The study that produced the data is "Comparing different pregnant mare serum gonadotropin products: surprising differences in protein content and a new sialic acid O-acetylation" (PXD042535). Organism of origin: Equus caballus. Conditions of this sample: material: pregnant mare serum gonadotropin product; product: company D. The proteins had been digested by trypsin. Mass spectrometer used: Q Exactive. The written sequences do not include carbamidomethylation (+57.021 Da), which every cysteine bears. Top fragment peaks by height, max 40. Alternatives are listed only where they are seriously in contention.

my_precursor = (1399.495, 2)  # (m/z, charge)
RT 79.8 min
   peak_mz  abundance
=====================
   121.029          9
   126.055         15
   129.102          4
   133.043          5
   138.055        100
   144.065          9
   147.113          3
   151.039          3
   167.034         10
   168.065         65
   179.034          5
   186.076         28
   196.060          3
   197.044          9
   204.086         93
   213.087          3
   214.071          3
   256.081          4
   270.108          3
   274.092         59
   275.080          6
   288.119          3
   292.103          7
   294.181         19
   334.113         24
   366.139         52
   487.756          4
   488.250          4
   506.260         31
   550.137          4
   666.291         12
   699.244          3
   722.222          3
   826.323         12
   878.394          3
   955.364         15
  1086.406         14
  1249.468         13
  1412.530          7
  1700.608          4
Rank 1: DATCNCDFNCQYYMECCPDFK
Conf.: confident
PTMs: only the fixed ones; Formula: C114H160N30O41S6; Share of listed intensity explained: 23%; Bonds covered: 12 of 20; From protein: SMB domain-containing protein (F6VTD3); Taxon: Equus caballus; Order taken from the database: D1-T3, C4-C6, D7-N9, C10-Q11, P18-D19
Explained peaks: 129.10 -> y1-H2O; 133.04 -> immonium C(cam); 147.11 -> y1; 270.11 -> b3-H2O; 288.12 -> b3; 294.18 -> y2; 488.25 -> y4-H2O; 506.26 -> y4; 550.14 -> int CNCD; 666.29 -> y5; 722.22 -> b6; 826.32 -> y6; 955.36 -> y7; 1086.41 -> y8; 1249.47 -> y9; 1412.53 -> y10; 1700.61 -> y12